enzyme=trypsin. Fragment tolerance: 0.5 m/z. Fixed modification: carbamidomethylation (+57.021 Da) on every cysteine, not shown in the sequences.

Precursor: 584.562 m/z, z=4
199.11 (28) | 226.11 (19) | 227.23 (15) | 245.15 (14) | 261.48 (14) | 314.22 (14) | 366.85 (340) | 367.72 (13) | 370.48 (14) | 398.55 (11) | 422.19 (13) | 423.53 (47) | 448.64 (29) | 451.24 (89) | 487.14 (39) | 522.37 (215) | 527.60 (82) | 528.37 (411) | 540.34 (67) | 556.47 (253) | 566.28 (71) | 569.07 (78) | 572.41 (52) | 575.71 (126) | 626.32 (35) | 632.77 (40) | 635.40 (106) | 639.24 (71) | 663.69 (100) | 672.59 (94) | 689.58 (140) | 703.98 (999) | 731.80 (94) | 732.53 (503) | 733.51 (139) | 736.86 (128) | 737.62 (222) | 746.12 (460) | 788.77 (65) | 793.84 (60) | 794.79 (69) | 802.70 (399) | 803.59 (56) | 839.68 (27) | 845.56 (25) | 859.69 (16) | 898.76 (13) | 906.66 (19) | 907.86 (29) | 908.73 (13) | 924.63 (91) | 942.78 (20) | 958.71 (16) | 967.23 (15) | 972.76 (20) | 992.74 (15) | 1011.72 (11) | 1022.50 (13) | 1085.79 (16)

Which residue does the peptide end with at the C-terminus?
It is arginine (R).

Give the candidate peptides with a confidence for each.
IIGHNDK(+8)GELNGSFLPLAHER(+10)
Reliability: 0.99

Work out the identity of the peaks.
199.11 a2; 366.85 y6++; 423.53 y7++; 451.24 y3; 487.14 b9++; 522.37 y4; 540.34 y9++; 569.07 y10++; 635.40 y5; 639.24 y17+++; 663.69 b13-H2O++; 672.59 b13++; 703.98 y19+++; 732.53 y6; 733.51 y6 iso1; 736.86 b14-H2O++; 746.12 b14++; 802.70 b15++; 845.56 y7; 907.86 b17++; 972.76 b9

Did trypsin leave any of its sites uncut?
Zero missed sites.